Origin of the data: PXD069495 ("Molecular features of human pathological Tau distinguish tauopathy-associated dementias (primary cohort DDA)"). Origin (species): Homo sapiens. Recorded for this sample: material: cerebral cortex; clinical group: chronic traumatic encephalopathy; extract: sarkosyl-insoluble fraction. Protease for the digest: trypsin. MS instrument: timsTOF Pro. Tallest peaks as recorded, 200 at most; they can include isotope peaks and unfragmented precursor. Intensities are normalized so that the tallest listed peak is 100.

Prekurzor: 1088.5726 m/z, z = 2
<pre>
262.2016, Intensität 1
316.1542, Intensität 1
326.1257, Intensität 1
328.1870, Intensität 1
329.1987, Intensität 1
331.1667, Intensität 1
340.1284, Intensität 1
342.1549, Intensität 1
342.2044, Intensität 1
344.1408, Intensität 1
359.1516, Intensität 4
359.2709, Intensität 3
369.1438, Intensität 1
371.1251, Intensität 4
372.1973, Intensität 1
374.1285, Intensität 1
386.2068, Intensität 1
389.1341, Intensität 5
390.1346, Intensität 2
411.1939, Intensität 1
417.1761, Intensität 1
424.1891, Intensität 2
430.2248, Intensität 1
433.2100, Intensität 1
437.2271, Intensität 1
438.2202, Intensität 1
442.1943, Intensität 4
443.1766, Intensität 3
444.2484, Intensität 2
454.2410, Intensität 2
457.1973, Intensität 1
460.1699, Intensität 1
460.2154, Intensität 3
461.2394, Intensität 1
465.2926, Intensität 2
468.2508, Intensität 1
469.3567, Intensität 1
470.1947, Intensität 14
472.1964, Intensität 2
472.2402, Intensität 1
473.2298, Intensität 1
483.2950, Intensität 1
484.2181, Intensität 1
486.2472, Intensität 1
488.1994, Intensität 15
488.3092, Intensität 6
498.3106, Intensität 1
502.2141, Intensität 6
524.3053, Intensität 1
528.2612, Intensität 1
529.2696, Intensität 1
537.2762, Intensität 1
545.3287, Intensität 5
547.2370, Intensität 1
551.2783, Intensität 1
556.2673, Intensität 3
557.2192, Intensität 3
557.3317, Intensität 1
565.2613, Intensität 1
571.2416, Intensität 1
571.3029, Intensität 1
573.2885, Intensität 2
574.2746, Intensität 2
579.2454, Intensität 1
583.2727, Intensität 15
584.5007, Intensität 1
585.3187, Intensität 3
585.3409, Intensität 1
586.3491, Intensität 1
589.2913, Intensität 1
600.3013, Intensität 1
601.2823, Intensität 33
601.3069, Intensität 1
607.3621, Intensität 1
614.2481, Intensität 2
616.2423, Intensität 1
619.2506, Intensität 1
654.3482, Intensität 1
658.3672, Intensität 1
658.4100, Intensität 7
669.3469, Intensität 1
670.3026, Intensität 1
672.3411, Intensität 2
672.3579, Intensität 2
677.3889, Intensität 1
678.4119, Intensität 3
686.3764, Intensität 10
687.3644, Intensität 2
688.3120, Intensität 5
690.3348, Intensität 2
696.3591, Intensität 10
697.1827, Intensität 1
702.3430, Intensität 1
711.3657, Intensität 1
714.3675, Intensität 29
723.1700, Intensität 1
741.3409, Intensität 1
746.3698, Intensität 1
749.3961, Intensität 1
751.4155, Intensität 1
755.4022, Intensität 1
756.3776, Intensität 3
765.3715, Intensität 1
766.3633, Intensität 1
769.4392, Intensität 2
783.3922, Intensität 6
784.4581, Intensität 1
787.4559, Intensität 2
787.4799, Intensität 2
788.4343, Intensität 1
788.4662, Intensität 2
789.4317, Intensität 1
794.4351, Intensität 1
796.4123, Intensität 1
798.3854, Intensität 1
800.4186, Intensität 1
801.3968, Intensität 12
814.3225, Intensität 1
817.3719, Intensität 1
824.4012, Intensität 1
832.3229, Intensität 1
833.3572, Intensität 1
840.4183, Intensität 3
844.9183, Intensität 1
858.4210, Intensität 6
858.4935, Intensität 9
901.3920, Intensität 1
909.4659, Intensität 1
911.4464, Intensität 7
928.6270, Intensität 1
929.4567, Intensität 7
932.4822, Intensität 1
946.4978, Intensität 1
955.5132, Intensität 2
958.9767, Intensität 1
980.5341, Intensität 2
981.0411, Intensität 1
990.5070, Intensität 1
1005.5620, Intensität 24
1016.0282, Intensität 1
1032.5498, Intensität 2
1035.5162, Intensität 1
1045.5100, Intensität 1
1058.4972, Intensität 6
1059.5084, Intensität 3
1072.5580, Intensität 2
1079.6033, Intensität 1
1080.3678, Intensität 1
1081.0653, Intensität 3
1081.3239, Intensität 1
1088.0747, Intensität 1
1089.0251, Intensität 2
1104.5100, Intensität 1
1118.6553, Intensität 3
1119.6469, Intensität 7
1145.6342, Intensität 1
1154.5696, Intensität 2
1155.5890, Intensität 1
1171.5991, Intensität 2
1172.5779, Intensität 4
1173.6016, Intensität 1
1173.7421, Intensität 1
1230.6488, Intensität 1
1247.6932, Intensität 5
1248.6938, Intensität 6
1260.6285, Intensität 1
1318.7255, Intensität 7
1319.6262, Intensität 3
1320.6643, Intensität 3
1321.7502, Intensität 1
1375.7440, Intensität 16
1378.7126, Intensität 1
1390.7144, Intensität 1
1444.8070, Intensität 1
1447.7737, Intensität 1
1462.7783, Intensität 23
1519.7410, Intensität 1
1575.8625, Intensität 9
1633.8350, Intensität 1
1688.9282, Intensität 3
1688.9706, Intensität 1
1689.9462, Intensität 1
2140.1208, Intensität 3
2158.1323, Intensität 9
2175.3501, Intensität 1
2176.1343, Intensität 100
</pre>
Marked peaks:
- 488.3092: y_4+
- 545.3287: y_5+
- 658.4100: y_6+
- 787.4559: y_7+
- 858.4935: y_8+
- 1005.5620: y_9+
- 1118.6553: y_10+
- 1247.6932: y_11+
- 1318.7255: y_12+
- 1375.7440: y_13+
- 1462.7783: y_14+
- 1575.8625: y_15+
- 788.4343: y_15++
- 980.5341: y_19++
- 389.1341: b_4+
- 488.1994: b_5+
- 601.2823: b_6+
- 714.3675: b_7+
- 801.3968: b_8+
- 858.4210: b_9+
- 929.4567: b_10+
- 1058.4972: b_11+
- 769.4392: y_7-H2O+
- 583.2727: b_6-H2O+
- 696.3591: b_7-H2O+
- 783.3922: b_8-H2O+
- 840.4183: b_9-H2O+
- 911.4464: b_10-H2O+
- 573.2885: a_6+
- 686.3764: a_7+
- 2176.1343: p+
- 328.1870: internal DVL
- 342.2044: internal EVI
- 461.2394: internal AEIF
- 390.1346: b_4+ isotope
- 788.4662: y_7+ isotope
- 981.0411: y_19++ isotope
- 1059.5084: b_11+ isotope
- 1248.6938: y_11+ isotope
Top candidate: ESGDVLLSGAEIFAELGEVIK
Match probability: 0.99
Modifications: none
Theoretical neutral mass: 2175.1311 Da
Mass error: -0.2 ppm
Matched intensity: 64%
Cleavages seen: 15 of 20
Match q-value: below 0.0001
Protein match: Ketimine reductase mu-crystallin (CRYM, Q14894)
Residues: 257-277
Taxon: Homo sapiens
Neutral mass: 2175.131 Da
Residues whose order the peaks leave open: E1-S2, G3-D4, E18-K21